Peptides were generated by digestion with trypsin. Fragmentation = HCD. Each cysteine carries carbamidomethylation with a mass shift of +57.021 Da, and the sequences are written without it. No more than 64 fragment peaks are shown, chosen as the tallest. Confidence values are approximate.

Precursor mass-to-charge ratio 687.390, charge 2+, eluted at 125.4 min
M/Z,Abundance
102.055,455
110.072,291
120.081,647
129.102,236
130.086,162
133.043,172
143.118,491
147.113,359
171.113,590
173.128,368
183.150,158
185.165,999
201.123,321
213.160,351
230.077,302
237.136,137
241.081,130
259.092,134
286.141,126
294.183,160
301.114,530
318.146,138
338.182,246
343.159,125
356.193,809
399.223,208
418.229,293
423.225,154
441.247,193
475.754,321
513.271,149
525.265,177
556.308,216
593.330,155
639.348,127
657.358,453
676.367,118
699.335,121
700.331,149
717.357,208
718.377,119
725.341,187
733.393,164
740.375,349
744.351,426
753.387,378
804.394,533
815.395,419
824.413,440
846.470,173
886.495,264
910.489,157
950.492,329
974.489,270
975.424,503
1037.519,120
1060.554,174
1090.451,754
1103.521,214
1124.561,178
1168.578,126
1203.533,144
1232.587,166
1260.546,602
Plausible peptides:
- TVLDVLAMIPSSK	good, 90%
PTMs: none
Elemental formula: C61H108N14O19S
Matched intensity: 11%
Cleavages seen: 5 of 12
Neutral mass: 1372.765 Da
Order taken from the database: T1-V2, L3-V5, A7-I9, P10-S12
Peak identities:
y1-H2O	129.102
y1-NH3	130.086
y1	147.113
a2	173.128
b2	201.123
y4	418.229
y7	733.393
y8	846.470